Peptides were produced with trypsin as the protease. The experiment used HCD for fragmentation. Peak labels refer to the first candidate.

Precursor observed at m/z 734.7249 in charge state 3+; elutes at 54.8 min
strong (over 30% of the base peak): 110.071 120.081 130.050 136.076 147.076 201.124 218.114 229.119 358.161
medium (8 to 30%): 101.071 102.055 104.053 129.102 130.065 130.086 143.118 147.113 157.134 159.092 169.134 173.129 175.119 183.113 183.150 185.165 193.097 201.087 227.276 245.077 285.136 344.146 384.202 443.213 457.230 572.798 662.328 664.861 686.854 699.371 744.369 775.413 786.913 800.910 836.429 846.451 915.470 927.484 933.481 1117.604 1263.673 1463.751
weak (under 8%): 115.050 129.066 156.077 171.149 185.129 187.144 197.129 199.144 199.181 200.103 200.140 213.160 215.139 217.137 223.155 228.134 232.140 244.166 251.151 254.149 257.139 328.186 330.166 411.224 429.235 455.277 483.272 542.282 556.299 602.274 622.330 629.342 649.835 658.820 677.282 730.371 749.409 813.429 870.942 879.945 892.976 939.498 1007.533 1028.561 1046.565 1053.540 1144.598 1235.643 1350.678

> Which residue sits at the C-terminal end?
Glutamine, i.e. Q.

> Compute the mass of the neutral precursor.
The value is 2201.153 Da, the product of (m/z − 1.00728) and 3.

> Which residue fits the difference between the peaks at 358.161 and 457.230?
The residue mass of valine (V) is 99.068, which matches the gap of 99.069.

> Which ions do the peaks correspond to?
101.07: imm Q | 102.06: imm E | 110.07: imm H | 120.08: imm F | 129.07: y1-H2O+ | 130.05: y1-NH3+ | 147.08: y1+ | 157.13: int IA-CO | 171.15: int VV-CO | 185.13: int IA | 199.14: int VV | 200.10: y2-H2O+ | 201.09: y2-NH3+ | 201.12: a2+ | 218.11: y2+ | 223.16: int HI-CO | 229.12: b2+ | 245.08: int DE | 251.15: int HI | 257.14: int FH-CO | 285.14: int FH | 328.19: int EVV | 330.17: a3+ | 344.15: int DEV | 358.16: b3+ | 384.20: int VFH | 429.24: a4+ | 443.21: int DEVV | 457.23: b4+ | 483.27: int VVFH | 556.30: b5+ | 662.33: int PLGEQH | 800.91: b14++ | 892.98: b16++ | 927.48: b17-H2O++ | 939.50: b8+ | 1053.54: y10+ | 1263.67: y12+ | 1463.75: b13+

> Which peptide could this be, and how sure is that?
{"IDEVVVFHPLGEQHIASIAQ": "99%"}

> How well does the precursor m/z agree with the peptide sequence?
Calculation gives m/z 734.7233, hence an error of +2.2 ppm.